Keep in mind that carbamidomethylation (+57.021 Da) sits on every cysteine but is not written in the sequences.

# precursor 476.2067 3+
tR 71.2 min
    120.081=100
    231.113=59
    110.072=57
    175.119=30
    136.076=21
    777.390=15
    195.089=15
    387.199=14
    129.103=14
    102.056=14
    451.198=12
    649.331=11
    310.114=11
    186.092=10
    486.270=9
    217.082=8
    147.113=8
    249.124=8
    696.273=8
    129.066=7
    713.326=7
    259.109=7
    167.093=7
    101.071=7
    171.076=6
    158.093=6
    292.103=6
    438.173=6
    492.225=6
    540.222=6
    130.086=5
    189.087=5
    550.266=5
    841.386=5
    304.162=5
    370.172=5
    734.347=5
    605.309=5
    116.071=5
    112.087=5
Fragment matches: Q immonium at 101.071, a1 at 102.056, H immonium at 110.072, R-NH3 immonium at 112.087, F immonium at 120.081, Y immonium at 136.076, y1-NH3 at 158.093, int(GH-CO) at 167.093, y1 at 175.119, int(GH) at 195.089, a2 at 249.124, b2-H2O at 259.109, y2 at 304.162, int(DGH) at 310.114, y3-CH4SO at 387.199, int(DGHQ) at 438.173, y3 at 451.198, y4-CH4SO at 486.270, y4 at 550.266, y5-CH4SO at 649.331, b6-H2O at 696.273, y5 at 713.326, y6-CH4SO at 777.390, y6 at 841.386
Sequence: EFDGHQYVM(+15.99)ER
Estimated probability: 0.99
Chemical formula: C61H87N17O21S | Mass error: -0.0 ppm | Intensity explained: 70% | Protein: 3-oxoacid CoA-transferase, A subunit (L490_3491, A0ABR4RJ28) | Position in protein: 136-146 | Species: Bordetella bronchiseptica | Neutral mass: 1425.598 Da | Residues whose order the peaks leave open: E1-H5

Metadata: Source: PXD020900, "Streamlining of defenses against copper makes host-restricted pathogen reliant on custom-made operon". The sample originates from Bordetella bronchiseptica. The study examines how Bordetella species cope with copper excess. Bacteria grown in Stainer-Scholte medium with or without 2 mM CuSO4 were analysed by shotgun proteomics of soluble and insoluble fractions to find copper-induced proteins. Recorded for this sample: material: cells; medium: Stainer-Scholte medium. Cleavage enzyme: trypsin. The mass spectrometer used for acquisition was Q Exactive.